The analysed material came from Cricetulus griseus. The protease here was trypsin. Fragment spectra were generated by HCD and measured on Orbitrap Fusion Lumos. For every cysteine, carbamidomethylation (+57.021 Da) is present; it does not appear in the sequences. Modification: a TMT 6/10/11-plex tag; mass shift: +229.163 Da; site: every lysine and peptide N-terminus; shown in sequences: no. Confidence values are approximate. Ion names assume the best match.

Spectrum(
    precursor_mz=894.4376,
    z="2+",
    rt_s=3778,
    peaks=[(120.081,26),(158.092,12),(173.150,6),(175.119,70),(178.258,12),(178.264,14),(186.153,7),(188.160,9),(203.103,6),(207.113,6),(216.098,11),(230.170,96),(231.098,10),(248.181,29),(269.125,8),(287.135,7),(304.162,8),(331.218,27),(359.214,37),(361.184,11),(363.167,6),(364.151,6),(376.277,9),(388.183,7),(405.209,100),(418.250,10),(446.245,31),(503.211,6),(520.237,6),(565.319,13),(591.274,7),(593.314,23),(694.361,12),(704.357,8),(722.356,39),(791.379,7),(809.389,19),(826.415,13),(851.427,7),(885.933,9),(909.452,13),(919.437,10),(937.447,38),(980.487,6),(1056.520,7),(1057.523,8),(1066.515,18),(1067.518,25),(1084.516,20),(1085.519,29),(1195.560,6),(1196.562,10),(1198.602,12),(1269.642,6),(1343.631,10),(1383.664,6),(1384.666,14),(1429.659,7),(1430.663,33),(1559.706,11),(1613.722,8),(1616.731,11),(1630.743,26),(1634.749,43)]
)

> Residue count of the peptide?
Peptide length = 13 residues.

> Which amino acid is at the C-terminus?
R, that is, arginine.

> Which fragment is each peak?
175.119: y1, 304.162: y2, 405.209: y3, 520.237: y4, 591.274: y5, 704.357: y6, 851.427: y7, 1066.515: y9, 1195.560: y10, 1429.659: y12, 359.214: b1, 446.245: b2, 593.314: b3, 722.356: b4, 809.389: b5, 937.447: b6, 1084.516: b7, 1383.664: b10, 158.092: y1-NH3, 287.135: y2-NH3, 388.183: y3-NH3, 503.211: y4-NH3, 791.379: b5-H2O, 919.437: b6-H2O, 331.218: a1, 418.250: a2, 565.319: a3, 694.361: a4, 909.452: a6, 1056.520: a7, 203.103: internal TE-CO, 216.098: internal SQ, 231.098: internal TE, 363.167: internal SQF, 364.151: internal SFE, 120.081: imm. F, 230.170: intact tag, 1057.523: a7 isotope

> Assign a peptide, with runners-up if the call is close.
{"ESFESQFLADTER": "very strong, 99%"}

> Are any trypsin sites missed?
Missed cleavages: none.

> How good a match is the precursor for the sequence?
By calculation the m/z is 894.4361, which means an error of +1.7 ppm.

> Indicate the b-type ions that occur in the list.
b1, b2, b3, b4, b5, b6, b7 and b10.